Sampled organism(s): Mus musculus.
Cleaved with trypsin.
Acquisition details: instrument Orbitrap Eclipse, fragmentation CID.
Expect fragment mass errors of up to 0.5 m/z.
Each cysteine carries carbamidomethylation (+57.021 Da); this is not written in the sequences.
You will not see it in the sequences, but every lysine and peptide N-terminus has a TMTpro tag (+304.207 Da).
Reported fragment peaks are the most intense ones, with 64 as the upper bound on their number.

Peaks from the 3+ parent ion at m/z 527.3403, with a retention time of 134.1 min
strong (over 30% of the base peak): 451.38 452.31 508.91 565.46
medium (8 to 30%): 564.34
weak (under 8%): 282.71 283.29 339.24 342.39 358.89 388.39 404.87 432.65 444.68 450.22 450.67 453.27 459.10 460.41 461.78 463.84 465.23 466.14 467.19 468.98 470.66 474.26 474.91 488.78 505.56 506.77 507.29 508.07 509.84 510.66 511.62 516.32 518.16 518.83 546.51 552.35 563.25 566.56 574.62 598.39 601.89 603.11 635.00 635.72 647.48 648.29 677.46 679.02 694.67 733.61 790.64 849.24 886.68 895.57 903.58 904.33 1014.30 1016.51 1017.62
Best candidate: GIWELLLK
Match confidence: 70%
Also possible: AIWDLILK (confidence 15%); none of these (confidence 15%)
Different peptides fit this precursor.
Peaks accounted for (best match):
- y1, 451.38
- y2, 564.34
- y5^2+, 460.41
- b5, 903.58
- b6, 1016.51
- b6^2+, 508.91
- b7^2+, 565.46
- b6 isotope, 1017.62